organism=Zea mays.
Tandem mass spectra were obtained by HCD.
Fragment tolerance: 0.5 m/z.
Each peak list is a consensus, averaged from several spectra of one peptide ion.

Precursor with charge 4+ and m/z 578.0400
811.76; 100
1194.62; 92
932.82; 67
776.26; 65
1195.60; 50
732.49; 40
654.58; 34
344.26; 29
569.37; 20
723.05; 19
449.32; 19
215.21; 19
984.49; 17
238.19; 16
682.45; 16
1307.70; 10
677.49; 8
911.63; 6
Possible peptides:
  LPDIDIPTHLPLHDYC(cam)FSR, 90%
PTMs: carbamidomethylation on C16 | Formula: C105H157N27O30S | Monoisotopic mass: 2308.1310 Da | Backbone bonds with an ion: 5 of 18 | Residues whose order the peaks leave open: L1-H9, P11-L12, H13-D14, C16-R19
Assignments:
569.37	y4
654.58	y10^2+
677.49	b17-18^3+
723.05	y11^2+ or b13-18^2+
732.49	y5
984.49	y7
1194.62	y9
1195.60	y9 isotope
1307.70	y10